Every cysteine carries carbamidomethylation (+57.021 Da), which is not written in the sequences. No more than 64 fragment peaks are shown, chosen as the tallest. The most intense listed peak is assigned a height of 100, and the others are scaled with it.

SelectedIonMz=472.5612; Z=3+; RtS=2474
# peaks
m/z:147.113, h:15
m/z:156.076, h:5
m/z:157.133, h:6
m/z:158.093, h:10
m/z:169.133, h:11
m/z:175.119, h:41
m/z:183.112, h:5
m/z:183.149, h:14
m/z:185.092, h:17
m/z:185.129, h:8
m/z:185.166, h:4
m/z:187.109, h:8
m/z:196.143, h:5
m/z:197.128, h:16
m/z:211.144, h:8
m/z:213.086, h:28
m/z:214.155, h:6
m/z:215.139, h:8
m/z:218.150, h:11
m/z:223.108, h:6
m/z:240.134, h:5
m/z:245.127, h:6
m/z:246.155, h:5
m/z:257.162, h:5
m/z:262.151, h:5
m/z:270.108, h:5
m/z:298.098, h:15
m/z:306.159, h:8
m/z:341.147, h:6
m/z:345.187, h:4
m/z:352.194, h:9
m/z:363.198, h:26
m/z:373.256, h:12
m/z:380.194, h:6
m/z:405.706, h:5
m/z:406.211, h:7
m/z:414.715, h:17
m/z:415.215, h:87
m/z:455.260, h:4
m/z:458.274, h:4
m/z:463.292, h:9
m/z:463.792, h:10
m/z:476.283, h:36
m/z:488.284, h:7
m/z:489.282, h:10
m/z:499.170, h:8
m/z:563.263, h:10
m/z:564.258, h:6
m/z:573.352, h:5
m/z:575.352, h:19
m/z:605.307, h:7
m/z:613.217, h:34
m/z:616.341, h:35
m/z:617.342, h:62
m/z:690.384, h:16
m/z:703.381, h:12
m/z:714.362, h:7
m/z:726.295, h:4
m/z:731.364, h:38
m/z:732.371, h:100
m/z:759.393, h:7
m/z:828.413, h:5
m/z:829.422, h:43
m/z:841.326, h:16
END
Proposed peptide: HCSGGNLDVLTSR
Estimated confidence: confident, 99%
Modifications: only the fixed ones
Elemental formula: C56H94N20O21S
Bonds covered: 9 of 12
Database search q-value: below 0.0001
Source protein: Uncharacterized protein (Rmet_0862, Q1LQ28)
Residues: 45-57
Order not fixed by the main ion series: H1-C2, S3-G5
Annotation: 158.093 [y(1)-NH3]; 175.119 [y(1)]; 245.127 [y(2)-NH3]; 262.151 [y(2)]; 298.098 [b(2)]; 345.187 [y(3)-H2O]; 363.198 [y(3)]; 458.274 [y(4)-H2O]; 476.283 [y(4)]; 499.170 [b(5)]; 575.352 [y(5)]; 613.217 [b(6)]; 690.384 [y(6)]; 726.295 [b(7)]; 841.326 [b(8)]
Further peaks fit a co-eluting peptide: LPDGADVVR (2+), giving 211.144 [b(2)]; 373.256 [y(3)]; 488.284 [y(4)]; 616.341 [y(6)]; 731.364 [y(7)]

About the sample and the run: Taxonomy: Cupriavidus metallidurans CH34. Sample details: medium: Tris-buffered mineral salt medium with sodium gluconate. Enzymatic digestion was performed using trypsin. Data were collected with HCD fragmentation on Orbitrap Exploris 480.